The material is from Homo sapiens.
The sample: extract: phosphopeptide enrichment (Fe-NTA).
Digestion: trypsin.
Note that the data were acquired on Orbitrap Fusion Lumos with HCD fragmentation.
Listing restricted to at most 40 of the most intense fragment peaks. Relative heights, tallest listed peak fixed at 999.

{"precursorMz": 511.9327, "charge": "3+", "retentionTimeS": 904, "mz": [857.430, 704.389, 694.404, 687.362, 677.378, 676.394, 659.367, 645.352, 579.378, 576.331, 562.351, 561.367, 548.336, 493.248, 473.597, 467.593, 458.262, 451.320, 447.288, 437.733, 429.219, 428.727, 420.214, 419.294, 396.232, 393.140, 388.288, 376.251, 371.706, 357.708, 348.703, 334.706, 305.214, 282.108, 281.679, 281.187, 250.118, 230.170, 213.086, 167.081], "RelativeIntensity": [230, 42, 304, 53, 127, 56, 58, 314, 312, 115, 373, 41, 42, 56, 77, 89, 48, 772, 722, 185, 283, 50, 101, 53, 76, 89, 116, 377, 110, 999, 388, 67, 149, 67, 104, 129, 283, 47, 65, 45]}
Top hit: (tmtpro)-AAES(ph)PDQK(tmtpro)
Probability: 0.99
Modified residues: a TMTpro tag on the N-terminus, phosphorylation on S4 and a TMTpro tag on K8
Calculated mass: 1532.7733 Da
Error: +1.9 ppm
Intensity explained: 56%
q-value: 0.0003
Protein match: Monocarboxylate transporter 1 (SLC16A1, P53985)
Protein's organism: Homo sapiens
Precursor neutral mass: 1532.776 Da
Assigned peaks: {"451.320": "y1", "447.288": "b2", "376.251": "b1", "562.351": "y2-NH3", "645.352": "b4-H3PO4", "579.378": "y2", "694.404": "y3", "857.430": "b6-H3PO4", "305.214": "cleaved tag", "677.378": "y3-NH3", "576.331": "b3", "281.679": "y2-NH3++", "396.232": "y4++", "213.086": "int. PD", "676.394": "y3-H2O", "419.294": "a2", "548.336": "a3", "561.367": "y2-H2O"}